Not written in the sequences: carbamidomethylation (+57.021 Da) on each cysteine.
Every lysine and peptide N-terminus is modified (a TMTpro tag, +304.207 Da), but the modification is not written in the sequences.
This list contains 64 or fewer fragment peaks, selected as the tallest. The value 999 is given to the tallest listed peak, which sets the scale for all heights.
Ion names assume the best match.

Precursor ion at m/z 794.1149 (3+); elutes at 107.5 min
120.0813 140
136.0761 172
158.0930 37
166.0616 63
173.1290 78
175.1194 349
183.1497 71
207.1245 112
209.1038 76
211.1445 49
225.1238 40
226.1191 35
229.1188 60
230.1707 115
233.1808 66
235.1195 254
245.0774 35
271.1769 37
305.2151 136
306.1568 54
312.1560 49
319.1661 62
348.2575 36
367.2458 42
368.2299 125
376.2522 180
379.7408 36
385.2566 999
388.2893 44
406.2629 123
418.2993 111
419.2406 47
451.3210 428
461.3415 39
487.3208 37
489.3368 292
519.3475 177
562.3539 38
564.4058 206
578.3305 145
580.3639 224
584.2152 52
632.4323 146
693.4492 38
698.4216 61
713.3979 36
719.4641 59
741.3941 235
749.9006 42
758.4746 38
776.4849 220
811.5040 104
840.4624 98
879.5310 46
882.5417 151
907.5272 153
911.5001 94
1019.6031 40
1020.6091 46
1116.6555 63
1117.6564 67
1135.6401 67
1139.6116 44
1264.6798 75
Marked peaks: 158.0930 y1-NH3, 175.1194 y1, 183.1497 int PL-CO, 207.1245 int PH-CO, 209.1038 int HA, 211.1445 int PL, 229.1188 int ID, 235.1195 int PH, 245.0774 int DE, 271.1769 y2-NH3, 305.2151 whole tag, 306.1568 int PHA, 312.1560 int VDP, 367.2458 y3-H2O, 368.2299 y3-NH3, 385.2566 y3, 406.2629 b1, 419.2406 int PHAI, 519.3475 b2, 632.4323 b3, 698.4216 y6, 719.4641 b4, 749.9006 b11++, 758.4746 b5-H2O, 776.4849 b5, 811.5040 y7, 879.5310 a6, 882.5417 y8, 907.5272 b6, 1019.6031 y9, 1020.6091 b7, 1116.6555 y10, 1117.6564 y10 isotope, 1135.6401 b8, 1264.6798 b9
Best match: TLISGMIDEPHAIVVDPLR
Certainty: firm
Monoisotopic mass: 2379.3157 Da | Backbone bonds with an ion: 15 of 18 | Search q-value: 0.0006 | Organism: Rattus norvegicus | Neutral mass: 2379.323 Da

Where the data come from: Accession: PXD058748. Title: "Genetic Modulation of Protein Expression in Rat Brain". Source organism: Rattus norvegicus. Recorded for this sample: material: whole brain. Peptides were generated by digestion with trypsin. Mass spectrometer: Orbitrap Fusion. Fragmentation method: HCD.